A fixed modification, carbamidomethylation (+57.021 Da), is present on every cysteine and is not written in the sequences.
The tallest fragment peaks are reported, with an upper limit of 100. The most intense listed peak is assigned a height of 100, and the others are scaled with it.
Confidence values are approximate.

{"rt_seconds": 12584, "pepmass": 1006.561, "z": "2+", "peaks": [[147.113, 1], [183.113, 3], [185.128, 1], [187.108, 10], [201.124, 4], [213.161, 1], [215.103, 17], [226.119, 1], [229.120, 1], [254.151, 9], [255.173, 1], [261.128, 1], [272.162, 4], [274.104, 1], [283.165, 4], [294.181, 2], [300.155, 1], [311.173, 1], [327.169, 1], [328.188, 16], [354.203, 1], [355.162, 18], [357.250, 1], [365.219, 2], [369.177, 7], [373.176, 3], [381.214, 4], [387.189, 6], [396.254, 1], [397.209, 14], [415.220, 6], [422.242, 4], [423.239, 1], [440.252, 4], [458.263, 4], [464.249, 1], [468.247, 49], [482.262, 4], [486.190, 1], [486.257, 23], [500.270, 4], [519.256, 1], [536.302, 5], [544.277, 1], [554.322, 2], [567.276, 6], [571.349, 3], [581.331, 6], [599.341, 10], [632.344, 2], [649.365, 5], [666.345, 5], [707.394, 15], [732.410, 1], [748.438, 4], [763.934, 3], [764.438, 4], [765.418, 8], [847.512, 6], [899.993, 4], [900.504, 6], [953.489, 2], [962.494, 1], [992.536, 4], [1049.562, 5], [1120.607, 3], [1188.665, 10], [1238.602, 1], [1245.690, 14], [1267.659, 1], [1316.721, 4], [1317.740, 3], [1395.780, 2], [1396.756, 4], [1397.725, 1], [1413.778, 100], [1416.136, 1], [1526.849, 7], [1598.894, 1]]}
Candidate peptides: {"DVLSALPAGPVNIVVSDAFK": "99%"}
Molecular formula: C92H150N22O28
Explained intensity: 76%
Bond coverage: 15 of 19
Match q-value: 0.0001
Observed mass: 2011.107 Da
Residues whose order the peaks leave open: D1-V2, P10-V11, N12-I13, S16-D17
Peak assignments:
147.11,y1
294.18,y2
365.22,y3
567.28,y5
666.35,y6
765.42,y7
992.54,y9
1188.67,y11
1245.69,y12
1316.72,y13
1413.78,y14
707.39,y14^2
1526.85,y15
763.93,y15^2
215.10,b2
328.19,b3
415.22,b4
486.26,b5
599.34,b6
1395.78,y14-H2O
1396.76,y14-NH3
397.21,b4-H2O
468.25,b5-H2O
581.33,b6-H2O
187.11,a2
458.26,a5
571.35,a6
183.11,internal LS-H2O
185.13,internal AL
201.12,internal LS
213.16,internal VL
226.12,internal PAG
254.15,internal GPV
272.16,internal LSA
274.10,internal SDA
311.17,internal PVN
373.18,internal VSDA
422.24,internal PAGPV
764.44,y15^2 M+1

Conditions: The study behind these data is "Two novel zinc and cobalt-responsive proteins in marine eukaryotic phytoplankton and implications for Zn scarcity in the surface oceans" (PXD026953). Proteolysis was carried out with trypsin. Instrument for these spectra: Q Exactive.